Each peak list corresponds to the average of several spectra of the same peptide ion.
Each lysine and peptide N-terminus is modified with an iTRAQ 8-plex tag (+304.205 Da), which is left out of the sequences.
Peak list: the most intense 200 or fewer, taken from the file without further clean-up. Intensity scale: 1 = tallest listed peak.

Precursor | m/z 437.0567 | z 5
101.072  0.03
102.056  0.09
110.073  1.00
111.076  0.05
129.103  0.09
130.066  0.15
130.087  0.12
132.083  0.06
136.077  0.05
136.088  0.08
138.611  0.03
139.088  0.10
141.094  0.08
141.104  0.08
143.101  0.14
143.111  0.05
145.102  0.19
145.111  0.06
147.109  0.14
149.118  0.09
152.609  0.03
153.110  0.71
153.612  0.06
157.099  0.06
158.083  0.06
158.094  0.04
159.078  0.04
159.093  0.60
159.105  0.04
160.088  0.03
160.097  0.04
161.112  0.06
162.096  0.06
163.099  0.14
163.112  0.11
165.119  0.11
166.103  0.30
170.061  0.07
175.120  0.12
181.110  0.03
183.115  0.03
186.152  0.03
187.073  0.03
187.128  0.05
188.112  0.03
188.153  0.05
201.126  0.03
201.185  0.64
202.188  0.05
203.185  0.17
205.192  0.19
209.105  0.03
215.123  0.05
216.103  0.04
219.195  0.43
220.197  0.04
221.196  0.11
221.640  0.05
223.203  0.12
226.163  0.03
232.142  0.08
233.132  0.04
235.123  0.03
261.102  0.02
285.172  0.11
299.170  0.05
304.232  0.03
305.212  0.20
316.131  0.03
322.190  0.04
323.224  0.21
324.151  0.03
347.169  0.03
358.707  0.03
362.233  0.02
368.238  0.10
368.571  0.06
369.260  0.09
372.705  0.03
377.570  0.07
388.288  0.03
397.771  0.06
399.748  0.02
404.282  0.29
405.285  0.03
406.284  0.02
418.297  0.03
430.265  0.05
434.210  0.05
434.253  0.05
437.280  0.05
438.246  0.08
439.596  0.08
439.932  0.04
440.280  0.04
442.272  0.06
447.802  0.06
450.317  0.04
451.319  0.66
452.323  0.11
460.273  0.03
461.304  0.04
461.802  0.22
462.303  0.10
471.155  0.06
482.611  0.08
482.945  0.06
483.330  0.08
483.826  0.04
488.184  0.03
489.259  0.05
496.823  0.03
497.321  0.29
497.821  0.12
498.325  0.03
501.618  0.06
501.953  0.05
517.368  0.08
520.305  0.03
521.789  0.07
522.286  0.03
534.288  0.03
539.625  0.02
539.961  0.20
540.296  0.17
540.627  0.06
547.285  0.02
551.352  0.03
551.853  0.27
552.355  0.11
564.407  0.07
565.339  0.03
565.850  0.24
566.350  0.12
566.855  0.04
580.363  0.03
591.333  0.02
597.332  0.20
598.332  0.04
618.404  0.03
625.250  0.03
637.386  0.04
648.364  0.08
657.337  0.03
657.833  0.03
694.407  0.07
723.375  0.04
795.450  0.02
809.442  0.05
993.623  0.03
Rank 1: KGQAHWEGDIK
Certainty: 0.99
Alternative assignments: none
Modified residues: only the fixed ones | Calculated mass: 2180.2470 Da | Share of listed intensity explained: 35% | From protein: Peroxiredoxin OsmC (osmC, P0C0L2) | Organism: Escherichia coli | Order taken from the database: none
Ion assignments: 451.32 = y1, 226.16 = y1 2+, 564.41 = y2, 369.26 = b1 2+, 397.77 = b2 2+, 461.80 = b3 2+, 497.32 = b4 2+, 565.85 = b5 2+, 377.57 = b5 3+, 439.60 = b6 3+, 482.61 = b7 3+, 501.62 = b8 3+, 809.44 = b9 2+, 539.96 = b9 3+, 488.18 = int WEGD, 101.07 = imm(Q), 102.06 = imm(E), 110.07 = imm(H), 159.09 = imm(W), 305.21 = cleaved tag, 111.08 = imm(H) isotope, 160.10 = imm(W) isotope, 439.93 = b6 3+ isotope, 452.32 = y1 isotope, 462.30 = b3 2+ isotope, 482.95 = b7 3+ isotope, 497.82 = b4 2+ isotope, 498.33 = b4 2+ 2nd isotope, 501.95 = b8 3+ isotope, 540.30 = b9 3+ isotope, 540.63 = b9 3+ 2nd isotope, 566.35 = b5 2+ isotope, 566.86 = b5 2+ 2nd isotope

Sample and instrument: Biological source: Escherichia coli. Ion dissociation was performed by HCD.